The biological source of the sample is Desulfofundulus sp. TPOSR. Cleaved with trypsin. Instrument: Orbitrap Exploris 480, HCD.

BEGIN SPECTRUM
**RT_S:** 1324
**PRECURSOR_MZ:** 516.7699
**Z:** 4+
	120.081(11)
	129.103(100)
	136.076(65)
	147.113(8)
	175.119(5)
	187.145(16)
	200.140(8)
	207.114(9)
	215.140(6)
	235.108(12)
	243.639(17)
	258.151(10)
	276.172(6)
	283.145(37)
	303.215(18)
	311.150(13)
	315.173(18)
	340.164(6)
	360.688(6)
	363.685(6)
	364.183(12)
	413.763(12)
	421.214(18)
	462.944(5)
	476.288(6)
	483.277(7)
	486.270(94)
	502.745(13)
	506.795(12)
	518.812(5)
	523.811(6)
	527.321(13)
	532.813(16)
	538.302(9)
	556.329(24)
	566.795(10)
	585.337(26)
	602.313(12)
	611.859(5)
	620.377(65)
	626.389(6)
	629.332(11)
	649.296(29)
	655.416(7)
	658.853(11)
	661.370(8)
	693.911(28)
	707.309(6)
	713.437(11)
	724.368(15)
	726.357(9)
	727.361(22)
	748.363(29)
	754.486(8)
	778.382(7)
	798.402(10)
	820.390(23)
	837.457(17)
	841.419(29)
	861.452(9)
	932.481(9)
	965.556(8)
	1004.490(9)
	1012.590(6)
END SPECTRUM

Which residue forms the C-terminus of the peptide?
It is arginine (R).

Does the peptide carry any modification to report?
No modifications to list.

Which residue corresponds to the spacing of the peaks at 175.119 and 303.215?
The residue matching the gap of 128.096 is lysine (K), residue mass 128.095.

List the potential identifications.
DVRDYVLAKYPDGGPDKR - 0.99

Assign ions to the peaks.
175.119,y1
303.215,y2
258.151,y4 2+
629.332,y6
315.173,y6 2+
841.419,y8
421.214,y8 2+
1004.490,y9
502.745,y9 2+
566.795,y10 2+
602.313,y11 2+
658.853,y12 2+
649.296,b5
748.363,b6
861.452,b7
932.481,b8
726.357,y7-H2O
363.685,y7-H2O 2+
235.108,b4-NH3 2+
476.288,int. LAKY
136.076,imm Y
Looks chimeric with: YFKVGEIKVPGGQK, 3+, precursor 517.30. Ions: y1 147.113, y5 486.270, b4 538.302, y6 585.337, y7 713.437, b6 724.368, b7 837.457